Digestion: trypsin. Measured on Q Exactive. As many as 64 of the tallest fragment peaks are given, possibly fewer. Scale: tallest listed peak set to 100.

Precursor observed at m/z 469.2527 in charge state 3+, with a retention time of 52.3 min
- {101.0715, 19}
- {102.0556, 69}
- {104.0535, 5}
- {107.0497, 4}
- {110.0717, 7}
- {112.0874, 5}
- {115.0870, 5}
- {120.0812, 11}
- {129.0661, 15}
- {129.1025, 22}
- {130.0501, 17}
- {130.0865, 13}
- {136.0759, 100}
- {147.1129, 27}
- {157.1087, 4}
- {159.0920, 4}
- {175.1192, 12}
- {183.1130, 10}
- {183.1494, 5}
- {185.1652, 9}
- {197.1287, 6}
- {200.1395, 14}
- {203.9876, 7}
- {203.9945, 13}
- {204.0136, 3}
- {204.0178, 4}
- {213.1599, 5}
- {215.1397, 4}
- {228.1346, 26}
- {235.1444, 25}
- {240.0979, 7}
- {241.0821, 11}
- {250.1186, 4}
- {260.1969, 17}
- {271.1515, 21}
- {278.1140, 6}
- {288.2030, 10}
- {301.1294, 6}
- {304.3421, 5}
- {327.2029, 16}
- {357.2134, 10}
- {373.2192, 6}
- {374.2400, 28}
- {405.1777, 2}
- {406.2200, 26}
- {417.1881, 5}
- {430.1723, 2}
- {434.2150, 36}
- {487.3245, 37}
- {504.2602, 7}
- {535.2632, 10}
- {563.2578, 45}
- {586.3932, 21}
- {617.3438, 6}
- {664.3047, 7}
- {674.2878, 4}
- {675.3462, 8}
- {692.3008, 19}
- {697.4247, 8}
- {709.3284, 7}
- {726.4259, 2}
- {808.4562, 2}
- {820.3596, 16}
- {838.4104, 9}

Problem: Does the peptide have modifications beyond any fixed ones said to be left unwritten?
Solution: None.

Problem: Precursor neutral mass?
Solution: (m/z − 1.00728) × 3 = 1404.736 Da.

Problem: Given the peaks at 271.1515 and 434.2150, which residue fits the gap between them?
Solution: Delta = 163.0635; match: tyrosine (Y) (residue mass 163.0633).

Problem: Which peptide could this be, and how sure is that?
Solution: RNYEEQVINLK, very high, 99%

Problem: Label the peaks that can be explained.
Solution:
imm. Q: 101.0715
imm. E: 102.0556
imm. R-NH3: 112.0874
y1-H2O+: 129.1025
y1-NH3+: 130.0865
imm. Y: 136.0759
y1+: 147.1129
internal-VI-CO: 185.1652
internal-QV-CO: 200.1395
internal-VI: 213.1599
internal-QV: 228.1346
internal-NY-CO: 250.1186
y2+: 260.1969
b2+: 271.1515
internal-NY: 278.1140
internal-VIN: 327.2029
y3-NH3+: 357.2134
y3+: 374.2400
a3+: 406.2200
b3-NH3+: 417.1881
b3+: 434.2150
y4+: 487.3245
a4+: 535.2632
b4+: 563.2578
y5+: 586.3932
a5+: 664.3047
b5-H2O+: 674.2878
b5+: 692.3008
y6-NH3+: 697.4247
b6+: 820.3596

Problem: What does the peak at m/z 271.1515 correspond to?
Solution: m/z 271.1515 is b2+: the first 2 residues (RN), charge 1+.

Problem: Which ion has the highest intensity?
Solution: The signal at m/z 136.0759 corresponds to imm. Y, namely the immonium ion of tyrosine.